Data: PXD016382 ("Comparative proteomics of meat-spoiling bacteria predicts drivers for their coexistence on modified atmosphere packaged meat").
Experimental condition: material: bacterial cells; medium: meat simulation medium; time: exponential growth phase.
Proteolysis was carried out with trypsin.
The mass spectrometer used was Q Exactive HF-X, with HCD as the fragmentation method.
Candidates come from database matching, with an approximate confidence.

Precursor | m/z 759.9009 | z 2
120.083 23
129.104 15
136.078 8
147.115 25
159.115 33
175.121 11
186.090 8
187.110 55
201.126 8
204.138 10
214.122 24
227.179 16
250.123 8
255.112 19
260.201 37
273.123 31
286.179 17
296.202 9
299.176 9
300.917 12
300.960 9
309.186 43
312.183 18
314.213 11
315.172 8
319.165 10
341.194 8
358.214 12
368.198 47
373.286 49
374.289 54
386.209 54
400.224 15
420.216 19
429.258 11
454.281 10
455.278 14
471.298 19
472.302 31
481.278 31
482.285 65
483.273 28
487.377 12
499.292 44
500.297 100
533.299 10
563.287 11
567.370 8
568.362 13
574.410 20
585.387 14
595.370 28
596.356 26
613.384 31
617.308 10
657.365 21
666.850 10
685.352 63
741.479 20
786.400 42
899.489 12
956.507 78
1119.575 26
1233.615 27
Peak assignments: 175.121 -> y(1) +R, 312.183 -> y(2) +H, 685.352 -> y(5) +PFE, 786.400 -> y(6) +T, 899.489 -> y(7) +L, 956.507 -> y(8) +G, 1119.575 -> y(9) +Y, 1233.615 -> y(10) +N, 617.308 -> y(10)++, 666.850 -> y(11)++ +V, 187.110 -> b(2) +SV, 286.179 -> b(3) +V, 400.224 -> b(4) +N, 563.287 -> b(5) +Y, 159.115 -> a(2), 120.083 -> immonium F, 136.078 -> immonium Y
ID: SVVNYGLTPFEHR, very strong
Mods: none
Mass error: +16.2 ppm
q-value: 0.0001
Protein's organism: Brochothrix thermosphacta
Observed mass: 1517.787 Da